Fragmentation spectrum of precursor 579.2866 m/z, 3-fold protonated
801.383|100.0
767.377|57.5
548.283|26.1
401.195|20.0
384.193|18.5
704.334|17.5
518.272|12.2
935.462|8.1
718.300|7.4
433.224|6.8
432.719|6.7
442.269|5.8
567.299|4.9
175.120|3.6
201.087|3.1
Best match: AEQRPANPAPGEGSAQR [90%]
Calculated monoisotopic mass: 1734.8398 Da | Explained intensity: 94% | Bond coverage: 7 of 16 | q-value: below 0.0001 | From protein: phosphoenolpyruvate--protein phosphotransferase (PA3760, Q9HXN5) | Protein positions: 156-172 | Precursor neutral mass: 1734.838 Da
Fragment ions:
| m/z | ion |
|---|---|
| 175.120 | y1 |
| 201.087 | b2 |
| 384.193 | b7^2 |
| 401.195 | y8^2 |
| 432.719 | b8^2 |
| 433.224 | b8^2 13C |
| 518.272 | y5 |
| 548.283 | internal PANPAP |
| 704.334 | y7 |
| 767.377 | b7 |
| 801.383 | y8 |
| 935.462 | b9 |

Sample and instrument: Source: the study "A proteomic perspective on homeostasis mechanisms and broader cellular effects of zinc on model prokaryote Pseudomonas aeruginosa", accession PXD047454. Source organism: Pseudomonas aeruginosa PAO1. Sample conditions: material: cells; medium: M9 minimal medium; time: 16 h (mid-log phase). Digest: trypsin. Spectrometer: Q Exactive.